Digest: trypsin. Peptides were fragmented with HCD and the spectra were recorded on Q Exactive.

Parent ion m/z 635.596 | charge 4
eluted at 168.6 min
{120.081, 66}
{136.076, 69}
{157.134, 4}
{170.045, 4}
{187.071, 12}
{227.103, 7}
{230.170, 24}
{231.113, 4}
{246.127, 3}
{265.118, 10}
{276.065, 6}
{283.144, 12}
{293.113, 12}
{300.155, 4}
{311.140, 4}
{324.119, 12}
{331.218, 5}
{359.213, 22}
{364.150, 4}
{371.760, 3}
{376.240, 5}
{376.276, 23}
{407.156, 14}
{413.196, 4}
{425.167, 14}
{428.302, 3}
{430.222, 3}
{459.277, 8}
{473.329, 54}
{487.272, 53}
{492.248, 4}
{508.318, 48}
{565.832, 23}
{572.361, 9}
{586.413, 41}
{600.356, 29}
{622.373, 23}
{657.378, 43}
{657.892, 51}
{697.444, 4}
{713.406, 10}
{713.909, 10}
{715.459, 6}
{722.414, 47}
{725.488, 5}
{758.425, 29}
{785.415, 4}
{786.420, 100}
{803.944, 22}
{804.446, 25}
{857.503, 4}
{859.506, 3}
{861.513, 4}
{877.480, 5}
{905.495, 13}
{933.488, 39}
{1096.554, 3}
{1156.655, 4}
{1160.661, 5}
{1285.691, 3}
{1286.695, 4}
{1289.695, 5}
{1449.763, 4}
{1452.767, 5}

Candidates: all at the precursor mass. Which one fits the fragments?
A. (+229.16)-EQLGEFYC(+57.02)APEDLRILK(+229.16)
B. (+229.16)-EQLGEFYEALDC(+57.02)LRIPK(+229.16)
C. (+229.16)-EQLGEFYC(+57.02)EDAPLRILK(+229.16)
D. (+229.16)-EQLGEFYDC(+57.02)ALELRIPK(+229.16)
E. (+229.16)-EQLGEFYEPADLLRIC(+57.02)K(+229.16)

Result: B, (+229.16)-EQLGEFYEALDC(+57.02)LRIPK(+229.16). The counts of b and y ions that match are 11 for A, 19 for B, 11 for C, 15 for D and 12 for E.

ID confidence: very high
Marked peaks: 786.420 is b5 | 136.076 is immonium Y | 120.081 is immonium F | 473.329 is y2 | 487.272 is b2 | 657.892 is y9++ | 508.318 is y6++ | 722.414 is y10++ | 657.378 is b4 | 586.413 is y3 | 933.488 is b6 | 600.356 is b3 | 758.425 is a5 | 804.446 is y11++ M+1 | 230.170 is intact tag | 622.373 is y8++ | 565.832 is y7++ | 376.276 is y1 | 359.213 is b1 | 803.944 is y11++ | 905.495 is a6 | 187.071 is GE internal | 283.144 is FY-CO internal | 293.113 is YE internal | 713.909 is y10-H2O++ M+1 | 265.118 is YE-CO internal | 713.406 is y10-H2O++ | 572.361 is a3 | 459.277 is a2 | 276.065 is DC(+57.02) internal | 877.480 is y12++ | 725.488 is y4-NH3 | 331.218 is a1 | 311.140 is FY internal | 364.150 is YEA internal | 300.155 is LGE internal | 371.760 is y4++ | 428.302 is y5++ | 1096.554 is b7 | 430.222 is C(+57.02)LR internal